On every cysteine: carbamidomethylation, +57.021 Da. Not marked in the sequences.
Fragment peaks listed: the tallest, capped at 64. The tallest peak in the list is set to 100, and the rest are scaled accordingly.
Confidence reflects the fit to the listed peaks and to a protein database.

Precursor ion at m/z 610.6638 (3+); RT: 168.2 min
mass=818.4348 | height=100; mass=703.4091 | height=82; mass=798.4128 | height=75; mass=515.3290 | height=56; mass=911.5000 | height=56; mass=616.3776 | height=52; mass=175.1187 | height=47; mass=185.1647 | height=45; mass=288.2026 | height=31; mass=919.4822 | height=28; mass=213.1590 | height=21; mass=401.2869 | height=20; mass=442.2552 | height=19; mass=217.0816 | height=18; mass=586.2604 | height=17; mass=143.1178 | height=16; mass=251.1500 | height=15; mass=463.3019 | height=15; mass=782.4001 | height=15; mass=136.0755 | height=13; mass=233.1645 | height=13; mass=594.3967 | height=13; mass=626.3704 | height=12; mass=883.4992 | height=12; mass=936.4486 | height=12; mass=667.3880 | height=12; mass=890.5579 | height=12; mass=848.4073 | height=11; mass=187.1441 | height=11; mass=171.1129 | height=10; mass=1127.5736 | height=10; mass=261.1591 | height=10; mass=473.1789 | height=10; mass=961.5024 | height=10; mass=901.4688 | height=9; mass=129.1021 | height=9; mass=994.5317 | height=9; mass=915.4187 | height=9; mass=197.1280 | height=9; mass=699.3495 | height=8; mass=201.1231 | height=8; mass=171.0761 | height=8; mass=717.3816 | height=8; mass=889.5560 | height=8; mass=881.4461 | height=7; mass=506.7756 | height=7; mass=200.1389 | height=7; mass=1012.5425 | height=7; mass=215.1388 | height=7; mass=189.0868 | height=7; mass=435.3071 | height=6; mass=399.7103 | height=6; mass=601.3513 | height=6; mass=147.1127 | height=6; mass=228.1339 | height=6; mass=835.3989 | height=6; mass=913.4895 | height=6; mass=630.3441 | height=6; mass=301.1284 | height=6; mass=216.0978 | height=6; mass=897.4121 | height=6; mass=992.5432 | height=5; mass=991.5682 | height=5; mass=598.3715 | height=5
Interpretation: LVLHYGDLTDSTNLIR
Certainty: 0.99
Mods: none
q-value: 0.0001
Measured neutral mass: 1828.970 Da
Peak assignments: y1 +R = 175.1187, y2 +I = 288.2026, y3 +L = 401.2869, y4 +N = 515.3290, y5 +T = 616.3776, y6 +S = 703.4091, y7 +D = 818.4348, y8 +T = 919.4822, b2 +LV = 213.1590, b4 +LH = 463.3019, b5 +Y = 626.3704, b7 +GD = 798.4128, b7(2+) = 399.7103, b8 +L = 911.5000, b9 +T = 1012.5425, b9(2+) = 506.7756, b10 +D = 1127.5736, y5-H2O = 598.3715, y8-H2O = 901.4688, b9-H2O = 994.5317, a2 = 185.1647, a4 = 435.3071, a8 = 883.4992, int(ST-H2O) = 171.0761, int(LT-CO) = 187.1441, int(ST) = 189.0868, int(LT-H2O) = 197.1280, int(NL-CO) = 200.1389, int(LT) = 215.1388, int(TN) = 216.0978, int(TD) = 217.0816, int(NL) = 228.1339, int(LH) = 251.1500, int(HY) = 301.1284, int(HYGD) = 473.1789, imm. Y = 136.0755

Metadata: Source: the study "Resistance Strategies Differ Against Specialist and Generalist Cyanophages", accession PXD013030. Proteins extracted in 2% SDC with sonication, reduced, alkylated and digested twice with trypsin, desalted on C18 tips; label-free reverse-phase nanoLC (180 min gradient) on a Q Exactive Plus, positive mode, top-10 HCD. Experimental condition: organism: Synechococcus; treatment: cyanophage infection. Digestion of the proteins employed trypsin. Fragmentation method: HCD.